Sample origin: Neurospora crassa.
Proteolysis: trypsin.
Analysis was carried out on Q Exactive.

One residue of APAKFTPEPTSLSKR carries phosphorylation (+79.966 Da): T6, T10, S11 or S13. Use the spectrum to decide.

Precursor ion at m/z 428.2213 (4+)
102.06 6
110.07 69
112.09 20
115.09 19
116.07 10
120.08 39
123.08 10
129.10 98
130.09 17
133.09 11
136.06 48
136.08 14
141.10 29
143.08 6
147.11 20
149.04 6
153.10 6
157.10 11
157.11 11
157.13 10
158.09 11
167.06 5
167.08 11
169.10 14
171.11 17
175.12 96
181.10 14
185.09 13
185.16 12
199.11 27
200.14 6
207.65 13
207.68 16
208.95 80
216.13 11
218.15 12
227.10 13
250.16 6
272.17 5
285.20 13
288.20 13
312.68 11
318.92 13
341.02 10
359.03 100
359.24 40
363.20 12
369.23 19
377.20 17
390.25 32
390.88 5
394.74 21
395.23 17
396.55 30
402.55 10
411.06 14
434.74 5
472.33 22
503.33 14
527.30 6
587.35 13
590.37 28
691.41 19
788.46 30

The peptide is APAKFT(+79.97)PEPTSLSKR, with the modification on T6. The ion evidence from y7 2+ at 394.74, y6 at 691.41 and y7 at 788.46 matches a modified T6 and not a modification on T10. On the basis of y7 2+ at 394.74, y5 at 590.37 and y7 at 788.46, the site that fits is T6, not S11. Checked against y3 at 390.25, y5 at 590.37 and y7 at 788.46: T6 fits, no fit for S13.

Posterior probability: 99%
Peaks accounted for: y1 175.12, y3 390.25, y4 503.33, y5 590.37, y6 691.41, y7 788.46, y7 2+ 394.74, b2 169.10, y1-H2O 157.11, y1-NH3 158.09, y2-H2O 285.20, a2 141.10, imm. E 102.06, imm. R-NH3 112.09, imm. F 120.08